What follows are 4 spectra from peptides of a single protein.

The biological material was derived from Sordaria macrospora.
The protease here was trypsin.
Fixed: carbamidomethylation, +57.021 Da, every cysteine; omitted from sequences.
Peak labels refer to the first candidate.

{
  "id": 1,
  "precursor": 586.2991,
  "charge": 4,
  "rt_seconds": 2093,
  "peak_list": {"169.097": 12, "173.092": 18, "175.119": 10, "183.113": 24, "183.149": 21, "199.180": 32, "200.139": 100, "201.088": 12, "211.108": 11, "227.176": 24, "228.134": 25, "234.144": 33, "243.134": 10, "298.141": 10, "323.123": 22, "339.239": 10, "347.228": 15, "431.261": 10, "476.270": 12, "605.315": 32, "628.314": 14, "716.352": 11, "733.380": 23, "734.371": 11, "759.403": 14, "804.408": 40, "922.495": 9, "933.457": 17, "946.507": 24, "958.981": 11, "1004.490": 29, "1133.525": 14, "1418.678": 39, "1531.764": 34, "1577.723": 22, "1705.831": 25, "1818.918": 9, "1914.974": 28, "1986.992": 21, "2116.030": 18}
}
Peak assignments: 234.144 (y2 +SK), 347.228 (y3 +L), 476.270 (y4 +E), 605.315 (y5 +E), 733.380 (y6 +Q), 804.408 (y7 +A), 933.457 (y8 +E), 1004.490 (y9 +A), 1133.525 (y10 +E), 1914.974 (y17), 228.134 (b2 +NL), 716.352 (y6-NH3), 211.108 (b2-NH3), 200.139 (a2), 169.097 (internal AP), 173.092 (internal EA-CO), 201.088 (internal EA), 243.134 (internal LE), 298.141 (internal EAP), 339.239 (internal PLK)
Rank 1: NLEAPLKAEDKEAEAQEELSK (prob. 99%)

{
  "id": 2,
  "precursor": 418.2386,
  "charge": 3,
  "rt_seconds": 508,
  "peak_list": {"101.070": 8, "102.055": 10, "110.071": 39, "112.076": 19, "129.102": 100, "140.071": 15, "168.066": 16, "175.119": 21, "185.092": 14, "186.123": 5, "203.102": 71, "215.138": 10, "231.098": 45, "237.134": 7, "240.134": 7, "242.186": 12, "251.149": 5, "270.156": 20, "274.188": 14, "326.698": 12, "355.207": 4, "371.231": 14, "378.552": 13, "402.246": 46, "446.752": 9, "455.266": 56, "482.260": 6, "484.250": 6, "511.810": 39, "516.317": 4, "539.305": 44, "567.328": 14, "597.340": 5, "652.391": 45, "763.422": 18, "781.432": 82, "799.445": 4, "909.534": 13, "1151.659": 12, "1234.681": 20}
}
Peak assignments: 175.119 (y1 +R), 274.188 (y2 +V), 402.246 (y3 +Q), 539.305 (y4 +H), 270.156 (y4^2+), 652.391 (y5 +L), 326.698 (y5^2+), 781.432 (y6 +E), 909.534 (y7 +K), 455.266 (y7^2+), 511.810 (y8^2+ +I), 1151.659 (y9 +E), 231.098 (b2 +TE), 763.422 (y6-H2O), 446.752 (y7-NH3^2+), 567.328 (y9-H2O^2+), 203.102 (a2), 242.186 (internal IK), 251.149 (internal LH), 371.231 (internal EIK), 101.070 (Imm-Q), 102.055 (Imm-E), 110.071 (Imm-H)
Rank 1: TEIKELHQVR (prob. 99%)

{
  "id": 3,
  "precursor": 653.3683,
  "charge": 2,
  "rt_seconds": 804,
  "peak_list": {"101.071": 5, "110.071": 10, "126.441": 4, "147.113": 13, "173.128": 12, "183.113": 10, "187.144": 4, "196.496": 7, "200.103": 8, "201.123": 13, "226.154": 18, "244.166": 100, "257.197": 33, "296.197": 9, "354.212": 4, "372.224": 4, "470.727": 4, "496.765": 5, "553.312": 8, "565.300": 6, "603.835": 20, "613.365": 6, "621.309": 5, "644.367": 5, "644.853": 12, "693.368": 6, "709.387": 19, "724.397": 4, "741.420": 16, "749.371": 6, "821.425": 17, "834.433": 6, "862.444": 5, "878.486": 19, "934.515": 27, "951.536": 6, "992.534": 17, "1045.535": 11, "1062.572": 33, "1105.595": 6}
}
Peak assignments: 147.113 (y1 +K), 244.166 (y2 +P), 372.224 (y3 +Q), 613.365 (y5 +QL), 741.420 (y6 +Q), 878.486 (y7 +H), 992.534 (y8 +N), 496.765 (y8^2+), 1105.595 (y9 +L), 553.312 (y9^2+), 603.835 (y10^2+ +T), 201.123 (b2 +VT), 565.300 (b5 +LNH), 693.368 (b6 +Q), 821.425 (b7 +Q), 934.515 (b8 +L), 1062.572 (b9 +Q), 226.154 (y2-H2O), 354.212 (y3-H2O), 724.397 (y6-NH3), 183.113 (b2-H2O), 296.197 (b3-H2O), 1045.535 (b9-NH3), 173.128 (a2), 644.367 (p-H2O^2+), 644.853 (p-NH3^2+), 101.071 (Imm-Q), 110.071 (Imm-H)
Rank 1: VTLNHQQLQPK (prob. 99%)

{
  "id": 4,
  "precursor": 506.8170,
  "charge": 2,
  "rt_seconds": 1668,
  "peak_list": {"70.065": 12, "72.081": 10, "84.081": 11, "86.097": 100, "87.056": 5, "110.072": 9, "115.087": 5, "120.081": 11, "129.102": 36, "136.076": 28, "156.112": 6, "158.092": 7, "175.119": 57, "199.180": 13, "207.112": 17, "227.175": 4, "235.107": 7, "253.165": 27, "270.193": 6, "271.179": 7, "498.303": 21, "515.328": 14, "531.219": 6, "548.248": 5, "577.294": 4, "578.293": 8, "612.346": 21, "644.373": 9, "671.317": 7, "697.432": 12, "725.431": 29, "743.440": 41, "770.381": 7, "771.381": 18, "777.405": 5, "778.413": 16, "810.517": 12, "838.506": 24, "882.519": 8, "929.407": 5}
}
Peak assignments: 175.119 (y1 +R), 515.328 (y4 +NII), 644.373 (y5 +E), 743.440 (y6 +V), 270.193 (b2 +IR), 498.303 (b4 +VE), 612.346 (b5 +N), 725.431 (b6 +I), 838.506 (b7 +I), 158.092 (y1-NH3), 271.179 (y2-NH3), 882.519 (y7-NH3), 253.165 (b2-NH3), 697.432 (a6), 810.517 (a7), 199.180 (internal II-CO), 227.175 (internal II), 72.081 (Imm-V), 86.097 (Imm-L/I), 87.056 (Imm-N)
Rank 1: IRVENIIR (prob. 99%)

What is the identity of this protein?
DUF292-domain-containing protein (SMACR_01828, A0A8S9A2Z4).

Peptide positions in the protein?
IRVENIIR (55-62), TEIKELHQVR (110-119), NLEAPLKAEDKEAEAQEELSK (203-223), VTLNHQQLQPK (252-262).

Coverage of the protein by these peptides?
covered=50; length=299 residues; coverage=17%